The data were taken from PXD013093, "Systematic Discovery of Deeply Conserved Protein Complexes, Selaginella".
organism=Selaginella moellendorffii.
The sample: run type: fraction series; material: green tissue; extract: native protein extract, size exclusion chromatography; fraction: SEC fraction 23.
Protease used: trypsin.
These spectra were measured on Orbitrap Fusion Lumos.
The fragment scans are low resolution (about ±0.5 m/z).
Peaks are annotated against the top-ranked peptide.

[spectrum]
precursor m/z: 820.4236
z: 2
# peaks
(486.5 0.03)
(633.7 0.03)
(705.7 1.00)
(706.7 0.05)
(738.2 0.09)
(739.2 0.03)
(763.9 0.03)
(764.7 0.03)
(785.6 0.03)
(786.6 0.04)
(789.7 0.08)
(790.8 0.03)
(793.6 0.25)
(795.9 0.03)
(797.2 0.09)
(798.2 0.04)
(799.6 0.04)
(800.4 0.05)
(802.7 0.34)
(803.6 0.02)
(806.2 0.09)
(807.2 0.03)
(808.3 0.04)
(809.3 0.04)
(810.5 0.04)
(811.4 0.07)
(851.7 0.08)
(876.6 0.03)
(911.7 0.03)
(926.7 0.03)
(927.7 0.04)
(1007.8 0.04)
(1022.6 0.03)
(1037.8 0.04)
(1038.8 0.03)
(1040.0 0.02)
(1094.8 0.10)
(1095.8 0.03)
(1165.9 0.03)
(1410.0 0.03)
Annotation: 633.7 y5 | 764.7 y6 +M | 851.7 y7 +S | 1037.8 y8 +W | 1094.8 y9 +G | 1165.9 y10 +A | 1410.0 y12 +PF | 705.7 y12 2+ | 789.7 b7 | 876.6 b8 +S | 1007.8 b9 +M | 790.8 b7 M+1 | 1038.8 y8 M+1 | 1095.8 y9 M+1
Match: MVPFAGWSMPLLYK (firm, 99%)
Chemical formula: C80H118N16O17S2 | Error: +1.5 ppm | Bonds covered: 7 of 13 | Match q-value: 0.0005 | Order not fixed by the main ion series: M1-V2, P3-F4, P10-K14